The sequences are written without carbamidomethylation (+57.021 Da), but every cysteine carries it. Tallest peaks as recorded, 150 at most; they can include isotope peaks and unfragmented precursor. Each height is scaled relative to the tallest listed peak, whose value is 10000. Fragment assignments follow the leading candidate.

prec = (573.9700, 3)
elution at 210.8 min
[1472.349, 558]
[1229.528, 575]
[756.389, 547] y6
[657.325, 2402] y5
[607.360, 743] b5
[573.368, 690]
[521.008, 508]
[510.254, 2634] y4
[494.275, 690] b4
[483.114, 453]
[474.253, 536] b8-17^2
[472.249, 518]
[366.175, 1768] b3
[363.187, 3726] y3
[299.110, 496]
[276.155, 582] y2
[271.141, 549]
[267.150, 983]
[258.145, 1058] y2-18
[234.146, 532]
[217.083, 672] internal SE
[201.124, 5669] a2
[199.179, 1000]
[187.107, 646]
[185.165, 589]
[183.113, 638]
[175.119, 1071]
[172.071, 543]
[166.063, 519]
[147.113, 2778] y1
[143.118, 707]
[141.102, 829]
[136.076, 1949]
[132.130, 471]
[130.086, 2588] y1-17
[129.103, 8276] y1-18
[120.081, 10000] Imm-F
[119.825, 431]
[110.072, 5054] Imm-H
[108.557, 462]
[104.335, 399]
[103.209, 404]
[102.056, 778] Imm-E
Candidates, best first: {"N(deam)IHKLLDEVFFSEK": 0.99}
Modifications: deamidation on N1 | Calculated mass: 1718.8879 Da | Error: +0.1 ppm | Matched intensity: 75% | Protein match: Proteasome subunit alpha type-4 (PSMA4, P25789) | Position in protein: 51-64 | Protein's organism: Homo sapiens | Residues the ladder does not order: N1-H3, L6-E8

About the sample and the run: Taxon: Homo sapiens. Sample details: material: peripheral blood mononuclear cells; treatment: inflammatory stimulation; extract: cytoplasmic protein fraction; method: Q Exactive, shotgun LC-MS/MS. Protease used: trypsin. MS/MS fragmentation: HCD.